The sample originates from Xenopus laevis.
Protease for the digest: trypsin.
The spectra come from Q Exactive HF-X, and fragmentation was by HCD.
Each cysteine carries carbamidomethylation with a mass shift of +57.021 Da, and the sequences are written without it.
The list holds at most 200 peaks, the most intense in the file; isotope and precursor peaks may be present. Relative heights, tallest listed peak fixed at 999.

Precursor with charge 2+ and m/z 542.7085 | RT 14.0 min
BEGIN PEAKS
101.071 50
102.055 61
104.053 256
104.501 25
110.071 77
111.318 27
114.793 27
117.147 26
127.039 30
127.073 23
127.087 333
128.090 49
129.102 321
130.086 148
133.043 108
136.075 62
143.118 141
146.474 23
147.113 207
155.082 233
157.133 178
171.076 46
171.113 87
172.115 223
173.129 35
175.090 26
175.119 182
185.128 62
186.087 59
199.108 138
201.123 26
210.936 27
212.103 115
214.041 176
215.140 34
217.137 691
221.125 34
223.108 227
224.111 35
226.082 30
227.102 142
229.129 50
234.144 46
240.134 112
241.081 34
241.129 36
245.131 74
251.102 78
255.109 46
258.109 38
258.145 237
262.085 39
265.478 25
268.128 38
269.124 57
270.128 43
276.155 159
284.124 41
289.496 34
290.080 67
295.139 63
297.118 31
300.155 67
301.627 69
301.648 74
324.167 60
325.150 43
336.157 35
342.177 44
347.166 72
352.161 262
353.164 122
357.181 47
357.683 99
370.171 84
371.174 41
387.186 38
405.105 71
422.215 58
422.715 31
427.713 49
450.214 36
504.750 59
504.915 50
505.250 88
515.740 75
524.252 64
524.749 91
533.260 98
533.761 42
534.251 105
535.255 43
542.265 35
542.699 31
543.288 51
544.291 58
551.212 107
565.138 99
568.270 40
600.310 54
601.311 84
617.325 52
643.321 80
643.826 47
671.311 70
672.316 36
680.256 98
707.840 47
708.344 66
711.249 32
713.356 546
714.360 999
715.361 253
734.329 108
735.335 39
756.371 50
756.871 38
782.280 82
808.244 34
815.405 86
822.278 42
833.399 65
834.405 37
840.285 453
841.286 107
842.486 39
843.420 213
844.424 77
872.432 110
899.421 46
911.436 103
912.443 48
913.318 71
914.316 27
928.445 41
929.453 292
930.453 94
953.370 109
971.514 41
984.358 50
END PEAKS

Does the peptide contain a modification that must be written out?
None to report.

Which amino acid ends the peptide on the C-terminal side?
K, that is, lysine.

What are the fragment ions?
y1	147.113
y2	276.155
y4	551.212
y5	680.256
y6	840.285
y7	953.370
b2	245.131
y1-H2O	129.102
y1-NH3	130.086
y2-H2O	258.145
y6-H2O	822.278
a2	217.137
int(ECD)	405.105
int(CECD)	565.138
immonium E	102.055
immonium M	104.053
immonium C(cam)	133.043
y6 iso1	841.286

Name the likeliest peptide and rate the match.
MICECDEK [99%]

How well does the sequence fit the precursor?
The theoretical m/z is 542.7090, which gives an error of -1.0 ppm.

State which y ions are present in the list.
y1, y2, y4, y5, y6 and y7.

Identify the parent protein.
Phospholipase A2 homolog otoconin-22 (P41485), residues 88 to 95; it is shared, with other genes numbering 3.